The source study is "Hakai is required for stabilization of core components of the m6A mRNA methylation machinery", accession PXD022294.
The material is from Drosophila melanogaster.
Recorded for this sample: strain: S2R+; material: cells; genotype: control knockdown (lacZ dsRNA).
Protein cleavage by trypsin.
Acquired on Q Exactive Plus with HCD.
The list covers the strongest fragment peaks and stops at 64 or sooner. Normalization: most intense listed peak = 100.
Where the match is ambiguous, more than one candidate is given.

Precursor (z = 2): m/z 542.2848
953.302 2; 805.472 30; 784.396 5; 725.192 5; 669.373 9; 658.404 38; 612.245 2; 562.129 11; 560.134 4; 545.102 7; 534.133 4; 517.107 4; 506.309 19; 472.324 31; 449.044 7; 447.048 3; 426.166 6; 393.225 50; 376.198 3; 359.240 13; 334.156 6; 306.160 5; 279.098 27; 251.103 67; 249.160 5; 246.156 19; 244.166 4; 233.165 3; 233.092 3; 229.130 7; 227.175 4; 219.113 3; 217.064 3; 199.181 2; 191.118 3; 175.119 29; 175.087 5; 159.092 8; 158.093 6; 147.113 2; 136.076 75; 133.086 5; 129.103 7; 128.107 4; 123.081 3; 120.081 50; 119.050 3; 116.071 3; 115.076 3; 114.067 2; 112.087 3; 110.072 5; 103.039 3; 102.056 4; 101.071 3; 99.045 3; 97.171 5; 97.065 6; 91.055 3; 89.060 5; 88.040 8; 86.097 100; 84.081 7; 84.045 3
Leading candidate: DYFWLLAR
Conf.: near certain
Cleavages seen: 6 of 7
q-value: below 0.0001
Source protein: Ubiquitin carboxyl-terminal hydrolase puf (puf, Q9VC56)
Position in protein: 1855-1862
Organism: Drosophila melanogaster
Observed mass: 1082.555 Da
Fragment matches:
mz,ion
86.097,Imm-L/I
136.076,Imm-Y
251.103,a2+
120.081,Imm-F
658.404,y5+
472.324,y4+
805.472,y6+
175.119,y1+
279.098,b2+
246.156,y2+
359.240,y3+
159.092,Imm-W
88.040,a1+
229.130,y2-NH3+
426.166,b3+
334.156,internal FW
158.093,y1-NH3+
306.160,internal FW-CO
227.175,internal LL
112.087,Imm-R-NH3
612.245,b4+
199.181,internal LL-CO